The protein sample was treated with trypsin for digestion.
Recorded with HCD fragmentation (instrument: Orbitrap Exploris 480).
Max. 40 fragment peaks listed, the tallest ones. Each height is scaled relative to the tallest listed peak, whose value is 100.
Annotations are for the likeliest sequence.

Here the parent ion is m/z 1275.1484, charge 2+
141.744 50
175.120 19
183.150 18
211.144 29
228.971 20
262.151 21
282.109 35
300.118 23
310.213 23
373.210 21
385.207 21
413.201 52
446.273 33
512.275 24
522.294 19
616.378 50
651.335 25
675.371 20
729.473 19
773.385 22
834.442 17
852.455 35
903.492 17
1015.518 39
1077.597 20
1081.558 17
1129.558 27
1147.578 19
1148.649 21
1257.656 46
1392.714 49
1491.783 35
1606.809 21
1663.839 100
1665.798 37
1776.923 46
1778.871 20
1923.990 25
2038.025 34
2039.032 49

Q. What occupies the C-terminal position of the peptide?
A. R = arginine.

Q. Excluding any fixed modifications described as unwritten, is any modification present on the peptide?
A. No, none.

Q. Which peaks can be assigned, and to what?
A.
175.120,y1
262.151,y2
446.273,y4
616.378,y6
729.473,y7
1077.597,y10
1148.649,y11
1392.714,y13
1491.783,y14
1606.809,y15
1663.839,y16
1776.923,y17
1923.990,y18
2038.025,y19
300.118,b3
413.201,b4
512.275,b5
773.385,b7
282.109,b3-H2O
385.207,a4
183.150,internal PL-CO
211.144,internal PL
310.213,internal PLV
2039.032,y19 13C

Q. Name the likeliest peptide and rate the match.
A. DSPLVNFLGDVDEANSFIGLAISR (99%)

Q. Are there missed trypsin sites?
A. Missed sites: 0.

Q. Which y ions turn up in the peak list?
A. y1, y2, y4, y6, y7, y10, y11, y13, y14, y15, y16, y17, y18 and y19.

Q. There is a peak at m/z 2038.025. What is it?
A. For m/z 2038.025, the assignment is y19: the last 19 residues (NFLGDVDEANSFIGLAISR), charge 1+.